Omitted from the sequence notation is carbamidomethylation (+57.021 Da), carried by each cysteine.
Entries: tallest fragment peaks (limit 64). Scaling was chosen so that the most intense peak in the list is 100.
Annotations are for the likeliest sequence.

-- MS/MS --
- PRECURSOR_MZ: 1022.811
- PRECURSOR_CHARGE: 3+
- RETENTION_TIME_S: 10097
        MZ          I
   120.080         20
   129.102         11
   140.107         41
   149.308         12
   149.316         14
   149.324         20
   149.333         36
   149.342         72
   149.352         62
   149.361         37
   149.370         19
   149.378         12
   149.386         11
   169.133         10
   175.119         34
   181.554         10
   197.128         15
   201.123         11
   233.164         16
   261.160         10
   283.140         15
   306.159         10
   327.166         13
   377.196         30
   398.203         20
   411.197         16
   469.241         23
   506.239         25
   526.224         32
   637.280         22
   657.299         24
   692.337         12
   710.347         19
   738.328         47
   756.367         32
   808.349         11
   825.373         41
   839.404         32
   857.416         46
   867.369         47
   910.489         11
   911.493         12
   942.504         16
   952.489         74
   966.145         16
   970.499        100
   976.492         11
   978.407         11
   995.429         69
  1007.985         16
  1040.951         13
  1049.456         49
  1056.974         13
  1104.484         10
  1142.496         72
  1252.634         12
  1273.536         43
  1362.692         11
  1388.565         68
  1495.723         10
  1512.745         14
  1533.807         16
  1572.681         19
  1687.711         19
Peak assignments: y1 +R 175.119; y2 +M 306.159; y3 +A 377.196; y4 +E 506.239; y5 +M 637.280; y6 +T 738.328; y7 +E 867.369; y8 +Q 995.429; y9 +F 1142.496; y10 +M 1273.536; y11 +D 1388.565; y12 +K[Propionyl] 1572.681; y13 +D 1687.711; y17++ 1049.456; b2 +FL 261.160; y8-NH3 978.407; y17-NH3++ 1040.951; b8-NH3 839.404; b9-NH3 952.489; a2 233.164; internal LS 201.123; internal PGQ 283.140; internal PGQQ 411.197; internal PGQQD 526.224; internal PGQQDK[Propionyl] 710.347; immonium F 120.080
Match: FLSNGHVTIPGQQDK[Propionyl]DMFQETMEAMR (confidence 0.90)
Formula: C131H204N36O43S3 | Monoisotopic mass: 3065.4045 Da | Explained intensity: 48% | Neutral mass: 3065.411 Da

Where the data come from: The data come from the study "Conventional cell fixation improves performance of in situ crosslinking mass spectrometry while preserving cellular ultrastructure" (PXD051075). The study covers Escherichia coli and Homo sapiens. Sample conditions: strain: A549; material: cells; treatment: 4% formaldehyde fixation; dose: 1 mM labeling reagent; time: 30 min labeling; medium: Ham's F-12K with 10% FBS. Protein cleavage by trypsin. Instrument = Orbitrap Eclipse; fragmentation = HCD.